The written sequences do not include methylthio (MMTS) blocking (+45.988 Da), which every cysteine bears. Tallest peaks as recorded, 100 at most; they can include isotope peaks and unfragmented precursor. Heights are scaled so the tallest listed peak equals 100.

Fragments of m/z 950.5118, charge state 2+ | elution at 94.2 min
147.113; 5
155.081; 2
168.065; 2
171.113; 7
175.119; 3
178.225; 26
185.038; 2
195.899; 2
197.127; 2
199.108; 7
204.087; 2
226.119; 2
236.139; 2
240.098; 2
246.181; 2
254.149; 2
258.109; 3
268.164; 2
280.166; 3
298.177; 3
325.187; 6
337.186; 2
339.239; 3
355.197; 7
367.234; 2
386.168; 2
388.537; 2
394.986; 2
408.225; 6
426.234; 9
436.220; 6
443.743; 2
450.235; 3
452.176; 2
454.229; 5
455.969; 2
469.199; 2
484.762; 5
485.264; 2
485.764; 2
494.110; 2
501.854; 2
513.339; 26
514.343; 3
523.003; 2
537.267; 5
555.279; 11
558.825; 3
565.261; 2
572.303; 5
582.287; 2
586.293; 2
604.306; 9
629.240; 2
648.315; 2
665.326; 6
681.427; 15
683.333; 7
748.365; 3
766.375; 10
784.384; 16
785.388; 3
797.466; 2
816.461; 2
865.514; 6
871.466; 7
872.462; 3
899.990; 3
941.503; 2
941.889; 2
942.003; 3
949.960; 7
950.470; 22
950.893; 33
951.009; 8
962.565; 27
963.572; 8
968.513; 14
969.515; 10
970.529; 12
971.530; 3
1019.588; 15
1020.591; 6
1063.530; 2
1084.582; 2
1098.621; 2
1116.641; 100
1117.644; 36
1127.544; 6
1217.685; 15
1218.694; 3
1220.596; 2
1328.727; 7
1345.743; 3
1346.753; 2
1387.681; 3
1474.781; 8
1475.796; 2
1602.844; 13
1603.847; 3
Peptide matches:
#1 TPVGAEQTPGPPSPAPGLVK, 99%
Molecular formula: C85H138N22O27
Monoisotopic mass: 1899.0102 Da
Cleavages seen: 15 of 19
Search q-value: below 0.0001
Protein: Histone-lysine N-methyltransferase, H3 lysine-36 specific (Nsd1, O88491)
Precursor neutral mass: 1899.009 Da
Explained peaks:
| m/z | ion |
|---|---|
| 1116.64 | y12 |
| 1117.64 | y12 13C |
| 962.57 | y10 |
| 513.34 | y5 |
| 784.38 | b8 |
| 1019.59 | y11 |
| 681.43 | y7 |
| 1217.69 | y13 |
| 1602.84 | y17 |
| 555.28 | b6 |
| 766.38 | b8-18 |
| 426.23 | b5 |
| 1474.78 | y15 |
| 963.57 | y10 13C |
| 1328.73 | y14-17 |
| 199.11 | b2 |
| 355.20 | b4 |
| 683.33 | b7 |
| 171.11 | a2 |
| 408.23 | b5-18 |
| 865.51 | y9 |
| 1020.59 | y11 13C |
| 665.33 | b7-18 |
| 436.22 | int. PGPPS |
| 325.19 | int. PVGA |
| 454.23 | int. PVGAE |
| 537.27 | b6-18 |
| 147.11 | y1 |
| 1603.85 | y17 13C |
| 899.99 | y19^2+ |
| 298.18 | b3 |
| 942.00 | prec-17^2+ |
| 1387.68 | b15 |
| 785.39 | b8 13C |
| 450.24 | int. PPSPA |
| 280.17 | b3-18 |
| 258.11 | int. EQ |
| 514.34 | y5 13C |
| 1345.74 | y14 |
| 1218.69 | y13 13C |
| 558.83 | y12^2+ |
| 246.18 | y2 |
| 254.15 | int. PVG |
| 1475.80 | y15 13C |
| 226.12 | int. APG |
| 268.16 | int. PGL |
| 367.23 | int. PGLV |
| 582.29 | int. PVGAEQ |
| 941.50 | prec-18^2+ |
| 337.19 | b4-18 |
| 1098.62 | y12-18 |
| 155.08 | int. PG |
| 240.10 | int. EQ-18 |
| 1346.75 | y14 13C |
| 197.13 | int. PV |
| 386.17 | int. GAEQ |

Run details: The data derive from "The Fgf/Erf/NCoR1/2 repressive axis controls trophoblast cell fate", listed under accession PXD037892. Sample species: Mus musculus. Experimental condition: strain: TSGFP trophoblast stem cell line; material: trophoblast stem cells; genotype: Tbl1x-3xFlag overexpression; treatment: PD0325901; dose: 3 µM; extract: anti-FLAG co-immunoprecipitation of nuclear extract, on-bead digest; method: Orbitrap Fusion Lumos. Digestion was done with trypsin. Peptide fragmentation: HCD.